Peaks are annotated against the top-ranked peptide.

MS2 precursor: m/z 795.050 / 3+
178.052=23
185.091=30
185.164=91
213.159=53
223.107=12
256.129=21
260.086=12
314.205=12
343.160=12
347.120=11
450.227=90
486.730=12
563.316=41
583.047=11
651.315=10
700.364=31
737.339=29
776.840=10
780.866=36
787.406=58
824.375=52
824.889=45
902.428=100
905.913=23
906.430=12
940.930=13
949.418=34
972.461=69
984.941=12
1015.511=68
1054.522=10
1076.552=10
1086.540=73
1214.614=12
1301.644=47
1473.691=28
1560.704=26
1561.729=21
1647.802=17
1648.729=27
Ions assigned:
- y4, 450.227
- y5, 563.316
- y6, 700.364
- y7, 787.406
- y8, 902.428
- y9, 1015.511
- y10, 1086.540
- y11, 1214.614
- y12, 1301.644
- y12++, 651.315
- y14, 1473.691
- y14++, 737.339
- y15, 1560.704
- y15++, 780.866
- y16++, 824.375
- y17++, 905.913
- y18++, 949.418
- y19++, 984.941
- b2, 213.159
- b3, 314.205
- y18-NH3++, 940.930
- a2, 185.164
- int SGD, 260.086
- int SSGD, 347.120
What it could be:
1. LVTTASYSSGDSQAIDSHISTSR: 99%
Molecular formula: C98H159N29O40 | Calculated mass: 2382.1299 Da | Taxon: Mus musculus | Neutral mass: 2382.128 Da | Stretches of unproven order: L1-V2, G10-D11, S20-R23

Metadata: The sample derives from Mus musculus. The sample: strain: conditionally immortalized mouse podocyte line; material: differentiated podocytes (cultured cells); treatment: dasatinib; dose: 2 µM; time: 1 h treatment; extract: phosphotyrosine immunoprecipitation, in-gel trypsin digest. The proteins had been digested by trypsin. Instrument = Q Exactive.